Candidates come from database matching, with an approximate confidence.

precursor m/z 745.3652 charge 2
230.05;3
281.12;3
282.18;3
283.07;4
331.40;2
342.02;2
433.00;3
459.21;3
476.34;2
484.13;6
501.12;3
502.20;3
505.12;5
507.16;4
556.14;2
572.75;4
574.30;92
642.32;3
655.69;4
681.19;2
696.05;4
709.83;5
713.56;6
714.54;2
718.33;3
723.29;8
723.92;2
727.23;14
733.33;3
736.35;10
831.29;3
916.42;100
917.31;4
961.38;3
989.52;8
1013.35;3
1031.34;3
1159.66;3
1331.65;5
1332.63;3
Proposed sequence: [TMT6plex]-TQDPC[Carbamidomethyl]SAPQTR, 99%
Mods: a TMT 6/10/11-plex tag on the N-terminus and carbamidomethylation on C5
Formula: C57[13C]4H101N18[15N]O22S
Mass error: -2.4 ppm
Matched intensity: 72%
Cleavages seen: 5 of 10
From protein: Utrophin (Utrn, G3V7L1)
Peak assignments:
230.05;3 unknown
281.12;3 unknown
282.18;3 unknown
283.07;4 unknown
331.40;2 b1+
342.02;2 unknown
433.00;3 unknown
459.21;3 b2+
476.34;2 unknown
484.13;6 y4-NH3+
501.12;3 y4+
502.20;3 unknown
505.12;5 unknown
507.16;4 unknown
556.14;2 b3-H2O+
572.75;4 unknown
574.30;92 b3+
642.32;3 y6-NH3+
655.69;4 unknown
681.19;2 unknown
696.05;4 unknown
709.83;5 unknown
713.56;6 unknown
714.54;2 unknown
718.33;3 unknown
723.29;8 unknown
723.92;2 unknown
727.23;14 unknown
733.33;3 unknown
736.35;10 p-H2O++
831.29;3 b5+
916.42;100 y8+
917.31;4 y8+ isotope
961.38;3 a7+
989.52;8 b7+
1013.35;3 y9-H2O+
1031.34;3 y9+
1159.66;3 y10+
1331.65;5 unknown
1332.63;3 unknown

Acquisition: Origin (species): Rattus norvegicus. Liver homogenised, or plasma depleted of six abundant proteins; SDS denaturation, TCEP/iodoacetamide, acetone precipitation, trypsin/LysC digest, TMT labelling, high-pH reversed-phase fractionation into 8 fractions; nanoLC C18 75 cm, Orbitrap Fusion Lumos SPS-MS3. Sample conditions: strain: Han Wistar (RjHan:WI); time: 12 weeks on diet; diet: CDAA and CSAA animals mixed in one TMT plex. enzyme=trypsin. Note that the data were acquired on Orbitrap Fusion Lumos with CID fragmentation. MS2 resolution: low (0.5 m/z tolerance).